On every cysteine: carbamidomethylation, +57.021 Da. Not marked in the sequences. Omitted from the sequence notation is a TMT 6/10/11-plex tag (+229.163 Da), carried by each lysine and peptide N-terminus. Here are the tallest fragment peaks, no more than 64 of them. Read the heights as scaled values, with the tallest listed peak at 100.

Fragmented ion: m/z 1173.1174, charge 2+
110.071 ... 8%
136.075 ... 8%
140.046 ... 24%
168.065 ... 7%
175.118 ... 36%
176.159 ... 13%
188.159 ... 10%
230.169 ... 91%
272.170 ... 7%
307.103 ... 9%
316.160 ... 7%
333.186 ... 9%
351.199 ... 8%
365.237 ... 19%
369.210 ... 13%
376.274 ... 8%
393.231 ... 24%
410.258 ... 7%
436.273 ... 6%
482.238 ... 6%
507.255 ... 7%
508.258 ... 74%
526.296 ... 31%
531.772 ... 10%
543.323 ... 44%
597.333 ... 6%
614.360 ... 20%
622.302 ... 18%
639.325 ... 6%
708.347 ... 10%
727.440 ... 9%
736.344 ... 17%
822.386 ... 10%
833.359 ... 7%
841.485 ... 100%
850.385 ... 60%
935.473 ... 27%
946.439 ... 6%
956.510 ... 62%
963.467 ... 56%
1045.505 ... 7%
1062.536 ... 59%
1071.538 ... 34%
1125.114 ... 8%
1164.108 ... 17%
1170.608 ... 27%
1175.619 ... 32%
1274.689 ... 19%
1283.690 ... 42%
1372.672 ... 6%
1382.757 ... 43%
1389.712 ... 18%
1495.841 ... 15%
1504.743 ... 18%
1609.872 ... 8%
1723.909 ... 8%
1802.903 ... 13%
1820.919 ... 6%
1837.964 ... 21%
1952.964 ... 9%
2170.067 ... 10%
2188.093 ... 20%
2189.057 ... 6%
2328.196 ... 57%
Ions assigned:
175.12: y1+
333.19: y3+
543.32: y5+
614.36: y6+
727.44: y7+
841.49: y8+
956.51: y9+
1071.54: y10+
1170.61: y11+
1283.69: y12+
1382.76: y13+
1495.84: y14+
1609.87: y15+
1837.96: y17+
393.23: b1+
508.26: b2+
622.30: b3+
736.34: b4+
850.39: b5+
963.47: b6+
1062.54: b7+
1175.62: b8+
1274.69: b9+
1389.71: b10+
1504.74: b11+
1802.90: b14+
316.16: y3-NH3+
526.30: y5-NH3+
597.33: y6-NH3+
833.36: b5-NH3+
946.44: b6-NH3+
1045.51: b7-NH3+
365.24: a1+
708.35: a4+
822.39: a5+
935.47: a6+
1164.11: precursor-H2O++
369.21: internal PLGT
136.08: Imm-Y
230.17: whole tag
Likeliest peptide: YDNNNIVLVDDNLAPLGTR
Confidence in the match: very strong, 99%
Also possible: -
Formula: C99[13C]4H166N27[15N]O34 | Monoisotopic mass: 2344.2226 Da | Explained intensity: 81% | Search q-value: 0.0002 | From protein: Large ribosomal subunit protein uL14m (NEMVEDRAFT_v1g89018, A7RPT1)

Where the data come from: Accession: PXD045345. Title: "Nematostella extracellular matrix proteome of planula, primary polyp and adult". The sample analysed here came from Nematostella vectensis. Digestion enzyme: trypsin. Mass spectrometer used: Q Exactive.